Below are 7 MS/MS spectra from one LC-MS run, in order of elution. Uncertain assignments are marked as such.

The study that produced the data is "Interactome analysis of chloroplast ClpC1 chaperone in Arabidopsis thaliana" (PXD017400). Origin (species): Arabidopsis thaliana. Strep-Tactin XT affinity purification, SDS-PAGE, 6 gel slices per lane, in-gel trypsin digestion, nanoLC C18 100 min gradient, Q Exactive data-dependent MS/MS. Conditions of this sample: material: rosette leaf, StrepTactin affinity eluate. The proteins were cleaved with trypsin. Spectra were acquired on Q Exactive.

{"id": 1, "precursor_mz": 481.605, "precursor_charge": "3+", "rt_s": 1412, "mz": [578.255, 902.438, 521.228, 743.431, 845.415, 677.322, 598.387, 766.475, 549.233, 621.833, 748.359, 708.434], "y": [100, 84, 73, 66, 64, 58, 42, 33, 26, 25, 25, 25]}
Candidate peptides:
1. ISLK[Carbamidomethyl]VPAGVDSGSR (prob. 30%)
2. [Carbamidomethyl]-ISLKVPAGVDSGSR (prob. 5%)
3. anything else (prob. 65%)
Annotated peaks for the leading candidate:
521.23 → y5
845.42 → y9
677.32 → y7
598.39 → b5
766.48 → b7
621.83 → y12++
748.36 → y8

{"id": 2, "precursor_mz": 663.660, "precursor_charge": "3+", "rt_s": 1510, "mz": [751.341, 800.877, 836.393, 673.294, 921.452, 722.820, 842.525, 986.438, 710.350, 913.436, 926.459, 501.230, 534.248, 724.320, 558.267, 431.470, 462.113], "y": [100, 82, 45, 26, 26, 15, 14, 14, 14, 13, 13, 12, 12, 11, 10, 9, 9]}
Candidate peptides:
1. FGLAVGVH[Carbamidomethyl]NEEGRDEFR (prob. 15%)
2. FGLAVGVHNEE[Carbamidomethyl]GRDEFR (prob. 10%)
3. FGLAVGVHNE[Carbamidomethyl]EGRDEFR (prob. 10%)
4. anything else (prob. 65%)
Annotated peaks for the leading candidate:
751.34 → y12++
800.88 → y13++
836.39 → y14++
673.29 → y10++
921.45 → y16++
722.82 → y11++

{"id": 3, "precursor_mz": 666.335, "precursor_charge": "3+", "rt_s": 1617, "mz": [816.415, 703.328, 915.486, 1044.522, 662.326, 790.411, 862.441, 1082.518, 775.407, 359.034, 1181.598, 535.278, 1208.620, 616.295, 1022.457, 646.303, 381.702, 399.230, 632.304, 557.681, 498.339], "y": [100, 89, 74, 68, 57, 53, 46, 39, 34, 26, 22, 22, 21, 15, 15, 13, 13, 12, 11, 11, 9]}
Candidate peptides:
1. FKEISNAYEVLSD[Dehydrated]DEKK (prob. 10%)
2. FKEISNAYEVLSDD[Dehydrated]EKK (prob. 10%)
3. FKEISNAYEVLSDDE[Dehydrated]KK (prob. 5%)
4. anything else (prob. 75%)
Annotated peaks for the leading candidate:
816.42 → y7
703.33 → y6
915.49 → y8
1044.52 → y9
790.41 → b7
1082.52 → b9
1181.60 → b10
616.30 → y5

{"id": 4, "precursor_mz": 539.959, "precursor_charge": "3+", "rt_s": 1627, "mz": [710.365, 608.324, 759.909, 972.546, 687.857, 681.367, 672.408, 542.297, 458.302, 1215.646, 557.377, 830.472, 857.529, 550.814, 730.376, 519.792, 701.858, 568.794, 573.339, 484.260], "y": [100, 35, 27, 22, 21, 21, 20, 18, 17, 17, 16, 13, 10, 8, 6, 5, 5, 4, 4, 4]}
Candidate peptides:
1. VVGFDQDK[Carbamidomethyl]DVAVLR (prob. 70%)
2. anything else (prob. 30%)
Annotated peaks:
710.37 → y12++
608.32 → y10++
759.91 → y13++
972.55 → y8
672.41 → y6
542.30 → y9-NH3++
458.30 → y4
1215.65 → y10
557.38 → y5
857.53 → y7
550.81 → y9++
701.86 → y12-NH3++

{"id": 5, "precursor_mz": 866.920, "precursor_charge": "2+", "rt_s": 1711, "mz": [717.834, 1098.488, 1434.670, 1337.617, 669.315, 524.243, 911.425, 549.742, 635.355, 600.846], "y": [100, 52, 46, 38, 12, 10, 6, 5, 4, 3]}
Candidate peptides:
1. GLGAPPAAPASGFDGYER (prob. 60%)
2. anything else (prob. 40%)
Annotated peaks:
717.83 → y14++
1098.49 → y10
1434.67 → y14
1337.62 → y13
669.32 → y13++
524.24 → y4
549.74 → y10++
635.36 → b8

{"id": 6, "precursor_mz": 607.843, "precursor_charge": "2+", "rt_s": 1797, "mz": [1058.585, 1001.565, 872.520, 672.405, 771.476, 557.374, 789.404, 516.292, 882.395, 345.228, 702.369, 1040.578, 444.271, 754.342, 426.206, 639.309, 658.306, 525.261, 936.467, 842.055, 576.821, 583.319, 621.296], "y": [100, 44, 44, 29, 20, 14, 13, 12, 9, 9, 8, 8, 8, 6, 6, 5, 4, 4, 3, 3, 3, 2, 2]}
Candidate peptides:
1. [Carbamidomethyl]-VGETVDLVGLR (prob. 70%)
2. anything else (prob. 30%)
Annotated peaks:
1058.59 → y10
1001.57 → y9
872.52 → y8
672.41 → y6
771.48 → y7
557.37 → y5
345.23 → y3
1040.58 → b10
426.21 → b4-H2O
658.31 → b6
525.26 → b5-H2O

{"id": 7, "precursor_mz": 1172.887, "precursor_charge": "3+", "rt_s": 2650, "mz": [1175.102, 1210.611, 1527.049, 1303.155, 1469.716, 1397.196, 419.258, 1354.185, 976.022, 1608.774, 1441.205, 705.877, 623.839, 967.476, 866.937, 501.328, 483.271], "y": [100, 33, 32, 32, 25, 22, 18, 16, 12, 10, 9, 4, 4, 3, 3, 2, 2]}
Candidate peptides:
1. WNYDGSSTGQ[Deamidated]APGEDSEVILYPQAIFRDPFR (prob. 50%)
2. anything else (prob. 50%)
Annotated peaks:
1175.10 → y20++
1210.61 → y21++
1469.72 → y27++
1354.19 → y24++
976.02 → y16++
1608.77 → y29++
1441.21 → y26++
623.84 → y10++